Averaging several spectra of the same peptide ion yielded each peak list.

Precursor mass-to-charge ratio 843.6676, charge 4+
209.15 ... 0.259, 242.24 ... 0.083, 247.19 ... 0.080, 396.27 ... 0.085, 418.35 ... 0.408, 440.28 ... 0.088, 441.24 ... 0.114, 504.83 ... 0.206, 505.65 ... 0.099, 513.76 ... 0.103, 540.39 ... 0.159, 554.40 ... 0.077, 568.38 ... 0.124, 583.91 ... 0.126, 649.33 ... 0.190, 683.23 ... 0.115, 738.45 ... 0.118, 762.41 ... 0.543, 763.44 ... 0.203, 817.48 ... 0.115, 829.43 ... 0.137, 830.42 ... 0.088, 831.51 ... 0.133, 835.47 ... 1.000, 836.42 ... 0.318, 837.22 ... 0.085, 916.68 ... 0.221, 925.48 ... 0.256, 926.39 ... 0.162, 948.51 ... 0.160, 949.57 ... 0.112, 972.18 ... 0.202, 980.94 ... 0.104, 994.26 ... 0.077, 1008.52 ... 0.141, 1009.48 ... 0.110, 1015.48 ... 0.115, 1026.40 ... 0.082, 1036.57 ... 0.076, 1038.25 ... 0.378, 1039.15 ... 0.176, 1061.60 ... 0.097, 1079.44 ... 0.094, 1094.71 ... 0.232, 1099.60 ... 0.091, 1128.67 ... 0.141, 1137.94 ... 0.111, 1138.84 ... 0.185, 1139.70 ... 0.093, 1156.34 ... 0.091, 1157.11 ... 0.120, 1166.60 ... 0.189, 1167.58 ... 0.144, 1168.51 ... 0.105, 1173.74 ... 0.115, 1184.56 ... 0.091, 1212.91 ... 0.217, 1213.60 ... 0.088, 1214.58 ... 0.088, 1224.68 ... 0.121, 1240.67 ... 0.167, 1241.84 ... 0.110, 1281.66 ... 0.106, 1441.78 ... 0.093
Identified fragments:
- b(2), 209.15
- y(9)(2+), 418.35
- b(9)(2+), 513.76
- y(16)(3+), 554.40
- b(6), 649.33
- y(8), 738.45
- b(7), 762.41
- b(7) iso1, 763.44
- y(9)-H2O, 817.48
- y(16)(2+), 831.51
- y(9), 835.47
- y(9) iso1, 836.42
- y(18)(2+), 916.68
- b(8), 925.48
- b(8) iso1, 926.39
- y(10), 948.51
- y(10) iso1, 949.57
- b(9)-H2O, 1008.52
- b(9)-H2O iso1, 1009.48
- b(9), 1026.40
- y(20)(2+), 1038.25
- y(11), 1061.60
- y(21)(2+), 1094.71
- b(21)(2+), 1156.34
- b(11)-H2O, 1166.60
- b(11)-H2O iso1, 1167.58
- y(23)(2+), 1173.74
- b(11), 1184.56
- b(22)(2+), 1212.91
- y(12), 1224.68
- y(13), 1281.66
Proposed sequence: AHPDVELYTASIDQGLNEHGYIIPGL[Label:13C(6)]GDAGDK
Posterior probability: 0.99
Alternatives: none
Mods: a heavy SILAC label on L26
Theoretical neutral mass: 3370.6413 Da
Bond coverage: 15 of 31
Organism: Escherichia coli
Order not fixed by the main ion series: A1-H2, P3-E6, A10-S11, D13-Q14, G15-L16, N17-H19, G25-K32

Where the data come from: Species sampled: Escherichia coli. Note that fragmentation was by HCD. Expect fragment mass errors of up to 0.5 m/z.